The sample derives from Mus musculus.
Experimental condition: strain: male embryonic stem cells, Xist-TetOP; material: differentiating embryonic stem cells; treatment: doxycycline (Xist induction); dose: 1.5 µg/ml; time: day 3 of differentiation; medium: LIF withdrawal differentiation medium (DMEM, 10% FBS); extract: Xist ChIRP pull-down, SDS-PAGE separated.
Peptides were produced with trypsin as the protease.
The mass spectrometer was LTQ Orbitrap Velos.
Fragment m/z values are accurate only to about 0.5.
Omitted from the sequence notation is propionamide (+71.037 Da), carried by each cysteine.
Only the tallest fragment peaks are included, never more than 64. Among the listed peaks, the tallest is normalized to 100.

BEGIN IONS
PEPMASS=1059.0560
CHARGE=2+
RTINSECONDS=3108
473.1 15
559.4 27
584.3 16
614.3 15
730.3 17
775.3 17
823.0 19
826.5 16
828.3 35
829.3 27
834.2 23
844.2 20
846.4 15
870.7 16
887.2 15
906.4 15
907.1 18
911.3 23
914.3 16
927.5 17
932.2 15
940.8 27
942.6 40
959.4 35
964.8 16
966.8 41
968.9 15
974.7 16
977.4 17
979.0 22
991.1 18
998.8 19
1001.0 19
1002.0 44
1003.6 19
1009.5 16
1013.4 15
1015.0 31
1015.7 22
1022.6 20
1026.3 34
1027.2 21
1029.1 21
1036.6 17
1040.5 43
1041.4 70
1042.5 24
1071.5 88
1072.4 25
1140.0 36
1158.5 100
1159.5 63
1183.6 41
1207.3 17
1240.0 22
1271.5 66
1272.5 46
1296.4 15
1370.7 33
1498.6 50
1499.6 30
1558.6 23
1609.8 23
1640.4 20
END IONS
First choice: NASAFQGAVISPHYDSLLVK (confident)
Modified residues: none; Molecular formula: C96H149N25O29; Explained intensity: 44%; Backbone bonds with an ion: 8 of 19; Order not fixed by the main ion series: S3-Q6, G7-A8, P12-D15, S16-K20
Ion assignments:
- b5-H2O+, 473.1
- y5+, 559.4
- b8-NH3+, 730.3
- b9-H2O+, 828.3
- b9+, 846.4
- b10+, 959.4
- y18++, 966.8
- y19++, 1002.0
- y9+, 1071.5
- y9+ 13C, 1072.4
- y10+, 1158.5
- y10+ 13C, 1159.5
- y11+, 1271.5
- y11+ 13C, 1272.5
- y12+, 1370.7
- y14+, 1498.6
- y14+ 13C, 1499.6
- b15+, 1558.6
- y15-NH3+, 1609.8